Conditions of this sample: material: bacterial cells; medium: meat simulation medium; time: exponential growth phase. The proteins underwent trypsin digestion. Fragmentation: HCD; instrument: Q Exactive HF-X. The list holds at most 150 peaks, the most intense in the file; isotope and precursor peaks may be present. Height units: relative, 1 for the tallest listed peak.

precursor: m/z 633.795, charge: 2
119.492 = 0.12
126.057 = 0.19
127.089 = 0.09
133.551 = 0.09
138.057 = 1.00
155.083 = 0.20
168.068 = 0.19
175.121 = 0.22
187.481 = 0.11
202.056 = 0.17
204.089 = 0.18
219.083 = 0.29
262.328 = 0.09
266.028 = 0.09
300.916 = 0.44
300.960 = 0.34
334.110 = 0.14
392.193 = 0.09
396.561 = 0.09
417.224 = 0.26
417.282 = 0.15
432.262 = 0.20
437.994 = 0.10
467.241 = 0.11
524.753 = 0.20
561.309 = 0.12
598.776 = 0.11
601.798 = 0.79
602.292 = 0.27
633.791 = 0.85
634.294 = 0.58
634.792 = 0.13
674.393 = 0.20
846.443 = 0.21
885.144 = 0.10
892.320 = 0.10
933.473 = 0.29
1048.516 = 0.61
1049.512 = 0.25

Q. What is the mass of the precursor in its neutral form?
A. Neutral mass: 1265.575 Da; formula: (m/z − 1.00728) × 2.

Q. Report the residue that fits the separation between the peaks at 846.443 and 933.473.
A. The residue matching the gap of 87.030 is serine (S), residue mass 87.032.

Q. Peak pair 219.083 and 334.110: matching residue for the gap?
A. The gap amounts to 115.027; the matching residue is aspartate (D) at residue mass 115.027.

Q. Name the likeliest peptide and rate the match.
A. {"AM[+15.9949]DSGDIEKER": 0.99}

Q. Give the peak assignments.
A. {"155.083": "b2-CH4SO", "175.121": "y1", "219.083": "b2", "334.110": "b3", "432.262": "y3", "467.241": "y8(2+)", "524.753": "y9(2+)", "561.309": "y4", "601.798": "precursor-CH4SO(2+)", "633.791": "precursor(2+)", "634.294": "precursor(2+) 13C", "634.792": "precursor(2+) 13C2", "674.393": "y5", "846.443": "y7", "933.473": "y8"}

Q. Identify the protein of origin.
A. Large ribosomal subunit assembly factor BipA (typA, A0AAW9JUU0, Carnobacterium maltaromaticum), residues 44 to 54.

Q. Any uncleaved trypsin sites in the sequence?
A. Yes: after K9 (1 in all).

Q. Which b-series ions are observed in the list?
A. b2 and b3.